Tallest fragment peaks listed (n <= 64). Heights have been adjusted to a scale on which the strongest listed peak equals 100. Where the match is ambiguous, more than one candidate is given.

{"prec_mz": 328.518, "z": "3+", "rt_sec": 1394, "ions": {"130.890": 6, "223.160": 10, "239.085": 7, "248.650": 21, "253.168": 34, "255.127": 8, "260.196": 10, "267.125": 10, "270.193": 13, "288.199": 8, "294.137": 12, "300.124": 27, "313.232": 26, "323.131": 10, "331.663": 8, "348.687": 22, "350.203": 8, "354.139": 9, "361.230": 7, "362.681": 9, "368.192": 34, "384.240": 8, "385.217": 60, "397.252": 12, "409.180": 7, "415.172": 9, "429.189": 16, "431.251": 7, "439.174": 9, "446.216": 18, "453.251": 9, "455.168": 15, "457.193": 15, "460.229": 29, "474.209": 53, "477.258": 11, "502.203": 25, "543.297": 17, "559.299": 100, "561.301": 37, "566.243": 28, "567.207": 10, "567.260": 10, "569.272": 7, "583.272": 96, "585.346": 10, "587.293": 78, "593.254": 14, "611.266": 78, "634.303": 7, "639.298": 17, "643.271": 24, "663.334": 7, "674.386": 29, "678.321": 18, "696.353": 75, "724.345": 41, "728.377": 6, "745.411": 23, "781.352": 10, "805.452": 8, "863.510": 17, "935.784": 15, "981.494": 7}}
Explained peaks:
260.196,y2 +LK
397.252,y3 +H
270.193,b2 +IR
385.217,b3 +D
587.293,b4 +W(ox)
724.345,b5 +H
362.681,b5(2+)
696.353,y5-18
253.168,b2-17
368.192,b3-17
569.272,b4-18
559.299,a4
455.168,int(DW(ox)H)
474.209,int(RDW(ox))
611.266,int(RDW(ox)H)
Rank 1: IRDW(ox)HLK
Conf.: probable, 90%
PTMs: oxidation on W4
Chemical formula: C45H70N14O11
Calculated mass: 982.5348 Da
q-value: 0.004
From protein: Keratin, type I cytoskeletal 13 (KRT13, P13646)
Position in protein: 136-142
Precursor neutral mass: 982.532 Da

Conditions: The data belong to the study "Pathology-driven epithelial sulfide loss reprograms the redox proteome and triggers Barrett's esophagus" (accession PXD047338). Organism(s): Homo sapiens. Recorded for this sample: material: esophageal biopsy. Digestion: trypsin. Spectra from timsTOF Pro 2.